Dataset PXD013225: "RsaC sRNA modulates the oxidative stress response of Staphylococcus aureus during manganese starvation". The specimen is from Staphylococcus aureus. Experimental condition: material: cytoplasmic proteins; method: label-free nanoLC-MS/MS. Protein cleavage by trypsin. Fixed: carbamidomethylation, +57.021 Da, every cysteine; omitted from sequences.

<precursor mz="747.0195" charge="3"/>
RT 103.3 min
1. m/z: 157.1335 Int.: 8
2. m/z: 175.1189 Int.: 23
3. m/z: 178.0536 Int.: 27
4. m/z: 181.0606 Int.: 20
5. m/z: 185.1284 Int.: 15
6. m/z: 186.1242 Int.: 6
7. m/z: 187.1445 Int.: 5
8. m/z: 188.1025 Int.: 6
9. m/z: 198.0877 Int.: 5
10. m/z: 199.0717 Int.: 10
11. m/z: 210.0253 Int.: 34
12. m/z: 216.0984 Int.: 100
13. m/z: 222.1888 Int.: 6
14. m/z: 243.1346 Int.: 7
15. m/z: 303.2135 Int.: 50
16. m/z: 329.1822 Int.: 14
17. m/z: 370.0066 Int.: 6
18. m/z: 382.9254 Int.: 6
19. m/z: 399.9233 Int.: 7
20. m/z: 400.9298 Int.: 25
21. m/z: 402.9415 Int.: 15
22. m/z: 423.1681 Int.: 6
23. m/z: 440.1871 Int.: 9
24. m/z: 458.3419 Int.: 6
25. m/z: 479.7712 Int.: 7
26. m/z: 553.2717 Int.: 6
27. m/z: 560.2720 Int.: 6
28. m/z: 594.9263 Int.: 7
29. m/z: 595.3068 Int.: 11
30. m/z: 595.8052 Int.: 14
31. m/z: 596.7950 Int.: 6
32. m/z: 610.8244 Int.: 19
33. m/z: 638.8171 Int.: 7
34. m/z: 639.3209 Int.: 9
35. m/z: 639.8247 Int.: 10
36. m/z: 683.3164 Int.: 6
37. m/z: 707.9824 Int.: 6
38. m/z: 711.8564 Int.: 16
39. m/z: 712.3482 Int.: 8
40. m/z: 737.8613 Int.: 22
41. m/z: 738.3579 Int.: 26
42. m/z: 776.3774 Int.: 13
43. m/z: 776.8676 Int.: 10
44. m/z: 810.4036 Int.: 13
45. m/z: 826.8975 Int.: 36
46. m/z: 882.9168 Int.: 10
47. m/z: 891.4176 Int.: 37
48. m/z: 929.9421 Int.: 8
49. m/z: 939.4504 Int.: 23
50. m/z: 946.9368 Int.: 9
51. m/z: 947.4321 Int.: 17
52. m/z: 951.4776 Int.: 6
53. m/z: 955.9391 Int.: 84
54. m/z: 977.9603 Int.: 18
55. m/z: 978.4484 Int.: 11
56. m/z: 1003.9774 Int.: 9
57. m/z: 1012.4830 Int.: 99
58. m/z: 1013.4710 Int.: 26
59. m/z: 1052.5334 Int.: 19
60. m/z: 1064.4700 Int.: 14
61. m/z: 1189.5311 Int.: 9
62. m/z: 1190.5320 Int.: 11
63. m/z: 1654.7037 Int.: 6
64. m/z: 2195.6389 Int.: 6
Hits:
1) SQIEETESDFDREKLQER, almost certain, 99%
Modifications: none | Elemental formula: C92H147N27O38 | Calculated mass: 2238.0400 Da | Error: -1.5 ppm | Cleavages seen: 9 of 17 | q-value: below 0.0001 | Measured neutral mass: 2238.037 Da
Identified fragments: 175.1189 y1, 188.1025 a2, 198.0877 b2-H2O, 199.0717 b2-NH3, 216.0984 b2, 243.1346 internal IE, 329.1822 b3, 479.7712 y7^2, 610.8244 y9^2, 711.8564 y11^2, 776.3774 y12^2, 826.8975 y13^2, 891.4176 y14^2, 946.9368 y15-H2O^2, 947.4321 y15-NH3^2, 955.9391 y15^2, 1003.9774 y16-NH3^2, 1012.4830 y16^2